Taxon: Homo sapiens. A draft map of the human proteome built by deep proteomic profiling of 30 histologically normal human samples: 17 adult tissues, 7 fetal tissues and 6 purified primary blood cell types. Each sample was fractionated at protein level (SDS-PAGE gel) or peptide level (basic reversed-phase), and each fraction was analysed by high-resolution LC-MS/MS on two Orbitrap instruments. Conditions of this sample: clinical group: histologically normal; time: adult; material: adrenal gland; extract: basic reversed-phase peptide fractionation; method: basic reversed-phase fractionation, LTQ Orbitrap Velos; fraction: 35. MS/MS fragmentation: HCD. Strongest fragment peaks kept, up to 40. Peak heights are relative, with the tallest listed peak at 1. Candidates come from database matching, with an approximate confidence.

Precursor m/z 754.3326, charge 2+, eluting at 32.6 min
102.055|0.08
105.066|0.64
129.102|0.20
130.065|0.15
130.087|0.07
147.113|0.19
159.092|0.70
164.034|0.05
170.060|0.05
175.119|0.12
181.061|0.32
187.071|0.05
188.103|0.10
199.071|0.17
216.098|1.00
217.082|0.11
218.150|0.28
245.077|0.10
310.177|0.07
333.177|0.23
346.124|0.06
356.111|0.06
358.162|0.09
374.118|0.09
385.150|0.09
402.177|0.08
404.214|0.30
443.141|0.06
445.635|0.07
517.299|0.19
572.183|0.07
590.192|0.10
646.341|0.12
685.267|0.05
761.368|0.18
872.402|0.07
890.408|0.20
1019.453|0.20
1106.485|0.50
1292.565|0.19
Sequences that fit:
1. SQWSEEDELADAK - 99%
Modified residues: none; Source protein: Zinc finger ZZ-type and EF-hand domain-containing protein 1 (ZZEF1, O43149); Species: Homo sapiens; Order taken from the database: S1-Q2
Peaks accounted for: 102.055 [imm. E]; 129.102 [y1-H2O]; 130.087 [y1-NH3]; 147.113 [y1]; 159.092 [imm. W]; 187.071 [int(AD)]; 188.103 [a2]; 199.071 [b2-NH3]; 216.098 [b2]; 217.082 [int(SE)]; 218.150 [y2]; 245.077 [int(ED)]; 333.177 [y3]; 346.124 [int(SEE)]; 356.111 [int(EED-H2O)]; 358.162 [int(DEL)]; 374.118 [int(EED)]; 385.150 [b3-NH3]; 402.177 [b3]; 404.214 [y4]; 517.299 [y5]; 646.341 [y6]; 761.368 [y7]; 872.402 [y8-H2O]; 890.408 [y8]; 1019.453 [y9]; 1106.485 [y10]; 1292.565 [y11]